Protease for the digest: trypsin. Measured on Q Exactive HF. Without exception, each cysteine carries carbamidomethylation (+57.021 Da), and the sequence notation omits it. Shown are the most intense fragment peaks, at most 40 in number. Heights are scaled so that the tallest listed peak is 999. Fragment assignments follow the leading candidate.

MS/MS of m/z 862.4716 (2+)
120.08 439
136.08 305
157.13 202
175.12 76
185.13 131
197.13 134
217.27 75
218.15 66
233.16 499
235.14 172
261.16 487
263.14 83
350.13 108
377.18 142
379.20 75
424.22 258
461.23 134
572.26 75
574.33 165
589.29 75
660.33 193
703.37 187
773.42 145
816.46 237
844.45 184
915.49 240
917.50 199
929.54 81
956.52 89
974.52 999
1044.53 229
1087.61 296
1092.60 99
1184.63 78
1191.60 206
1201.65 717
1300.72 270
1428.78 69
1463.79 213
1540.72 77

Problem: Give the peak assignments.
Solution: [(175.12, "y1 +R"), (574.33, "y5"), (703.37, "y6 +E"), (816.46, "y7 +I"), (917.50, "y8 +T"), (974.52, "y9 +G"), (1087.61, "y10 +L"), (1201.65, "y11 +N"), (1300.72, "y12 +V"), (1463.79, "y13 +Y"), (261.16, "b2 +FI"), (424.22, "b3 +Y"), (956.52, "y9-H2O"), (1184.63, "y11-NH3"), (233.16, "a2"), (235.14, "int(YV-CO)"), (263.14, "int(YV)"), (377.18, "int(YVN)"), (120.08, "imm F"), (136.08, "imm Y")]

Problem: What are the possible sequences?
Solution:
* FIYVNLGTIEAQLSR (99%)